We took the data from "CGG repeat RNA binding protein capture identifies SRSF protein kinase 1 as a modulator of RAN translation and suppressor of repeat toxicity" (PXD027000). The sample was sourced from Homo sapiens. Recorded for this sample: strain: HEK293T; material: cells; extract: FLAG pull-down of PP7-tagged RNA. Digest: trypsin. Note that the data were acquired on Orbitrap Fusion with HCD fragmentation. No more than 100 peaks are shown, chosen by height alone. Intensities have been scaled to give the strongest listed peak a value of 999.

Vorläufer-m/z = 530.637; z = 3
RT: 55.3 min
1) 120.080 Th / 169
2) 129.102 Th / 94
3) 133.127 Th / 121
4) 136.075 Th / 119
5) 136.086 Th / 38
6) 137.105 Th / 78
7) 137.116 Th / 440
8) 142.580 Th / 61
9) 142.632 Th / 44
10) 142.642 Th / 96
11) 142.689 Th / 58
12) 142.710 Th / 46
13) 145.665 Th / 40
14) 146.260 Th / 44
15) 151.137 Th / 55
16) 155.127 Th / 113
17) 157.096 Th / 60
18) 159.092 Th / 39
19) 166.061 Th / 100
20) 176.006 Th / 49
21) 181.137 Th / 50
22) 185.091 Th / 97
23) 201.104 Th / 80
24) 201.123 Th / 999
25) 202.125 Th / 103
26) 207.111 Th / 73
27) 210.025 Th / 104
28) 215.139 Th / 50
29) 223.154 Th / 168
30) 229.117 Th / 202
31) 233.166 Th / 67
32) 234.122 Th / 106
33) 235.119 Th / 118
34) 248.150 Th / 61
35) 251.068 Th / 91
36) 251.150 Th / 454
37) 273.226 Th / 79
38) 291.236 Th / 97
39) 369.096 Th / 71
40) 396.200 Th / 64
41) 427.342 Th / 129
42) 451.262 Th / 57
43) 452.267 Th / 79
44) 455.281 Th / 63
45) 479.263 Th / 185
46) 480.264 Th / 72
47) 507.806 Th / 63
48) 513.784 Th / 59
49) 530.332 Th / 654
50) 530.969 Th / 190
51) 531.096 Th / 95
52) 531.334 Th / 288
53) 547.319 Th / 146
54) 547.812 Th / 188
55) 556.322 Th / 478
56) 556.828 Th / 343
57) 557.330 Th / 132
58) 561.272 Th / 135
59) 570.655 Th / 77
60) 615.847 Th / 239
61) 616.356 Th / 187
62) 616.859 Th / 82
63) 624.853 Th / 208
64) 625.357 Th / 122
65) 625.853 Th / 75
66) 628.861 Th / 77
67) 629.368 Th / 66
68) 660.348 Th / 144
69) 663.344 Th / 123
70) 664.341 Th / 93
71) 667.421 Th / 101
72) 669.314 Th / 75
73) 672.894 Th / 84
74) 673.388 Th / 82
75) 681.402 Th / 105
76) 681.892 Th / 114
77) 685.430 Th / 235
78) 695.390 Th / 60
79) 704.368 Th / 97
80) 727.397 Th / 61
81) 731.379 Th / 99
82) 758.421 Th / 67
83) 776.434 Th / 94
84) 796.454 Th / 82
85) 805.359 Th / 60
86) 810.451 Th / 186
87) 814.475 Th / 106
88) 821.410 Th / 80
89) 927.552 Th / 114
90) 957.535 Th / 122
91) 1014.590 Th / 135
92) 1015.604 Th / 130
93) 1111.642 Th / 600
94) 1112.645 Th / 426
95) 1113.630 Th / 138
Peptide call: DLLHPSLEEEK(+8)K(+8)K(+8)
Confidence in the match: confident
Could also be: none found
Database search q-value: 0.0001
Protein's organism: Homo sapiens
Observed mass: 1588.889 Da
Peak annotations: 137.116 [y1-H2O], 155.127 [y1], 157.096 [int PS-CO], 185.091 [int PS], 201.123 [a2], 202.125 [a2 13C], 223.154 [int LH-CO], 229.117 [b2], 235.119 [int HP], 251.150 [int LH], 273.226 [y2-H2O], 291.236 [y2], 427.342 [y3], 455.281 [y7-H2O++], 479.263 [b4], 480.264 [b4 13C], 507.806 [y8++], 547.319 [y9-H2O++], 547.812 [y9-NH3++], 556.322 [y9++], 556.828 [y9++ 13C], 557.330 [y9++ 13C2], 615.847 [y10-H2O++], 624.853 [y10++], 625.357 [y10++ 13C], 625.853 [y10++ 13C2], 663.344 [b6], 664.341 [b6 13C], 667.421 [y5-H2O], 672.894 [y11-NH3++], 681.402 [y11++], 685.430 [y5], 758.421 [b7-H2O], 776.434 [b7], 796.454 [y6-H2O], 814.475 [y6], 927.552 [y7], 1014.590 [y8], 1111.642 [y9], 1112.645 [y9 13C]